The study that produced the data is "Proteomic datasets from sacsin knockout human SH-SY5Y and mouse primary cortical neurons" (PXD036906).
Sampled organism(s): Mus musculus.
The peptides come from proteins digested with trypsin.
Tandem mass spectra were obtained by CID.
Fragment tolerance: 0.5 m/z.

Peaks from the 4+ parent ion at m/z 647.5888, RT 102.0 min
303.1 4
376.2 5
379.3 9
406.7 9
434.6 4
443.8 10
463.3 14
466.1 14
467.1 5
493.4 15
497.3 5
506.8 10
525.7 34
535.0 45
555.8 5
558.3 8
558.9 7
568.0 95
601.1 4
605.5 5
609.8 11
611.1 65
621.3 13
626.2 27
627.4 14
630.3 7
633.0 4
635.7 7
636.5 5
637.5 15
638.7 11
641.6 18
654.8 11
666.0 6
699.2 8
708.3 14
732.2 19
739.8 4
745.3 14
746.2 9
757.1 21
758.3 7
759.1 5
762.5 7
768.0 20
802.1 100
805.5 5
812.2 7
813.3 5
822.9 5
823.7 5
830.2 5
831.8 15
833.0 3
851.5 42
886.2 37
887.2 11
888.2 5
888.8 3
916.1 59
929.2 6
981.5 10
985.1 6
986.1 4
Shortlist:
1. (+229.16)-LGEVALLQGNHQIVEMC(+57.02)YQR - 99%
Modifications: a TMT 6/10/11-plex tag on the N-terminus and carbamidomethylation on C17; Chemical formula: C109[13C]4H184N31[15N]O33S2; Theoretical neutral mass: 2586.3250 Da; Error: +0.4 ppm; Bond coverage: 11 of 19; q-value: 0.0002; Taxon: Mus musculus; Observed mass: 2586.326 Da; Order not shown by the fragments: L1-A5, G9-Q12, Q19-R20
Peak assignments: 303.1 = y(2) +QR, 466.1 = y(3) +Y, 626.2 = y(4) +C(+57.02), 757.1 = y(5) +M, 379.3 = y(5)^2+, 886.2 = y(6) +E, 443.8 = y(6)^2+, 768.0 = y(12)^2+, 831.8 = y(13)^2+ +Q, 699.2 = b(5), 812.2 = b(6) +L, 463.3 = b(7)^2+ +L, 745.3 = b(12)^2+, 802.1 = b(13)^2+ +I, 851.5 = b(14)^2+ +V, 916.1 = b(15)^2+ +E, 981.5 = b(16)^2+ +M, 493.4 = y(11)^3+ or y(7)^2+, 467.1 = y(3) 13C, 758.3 = y(5) 13C, 887.2 = y(6) 13C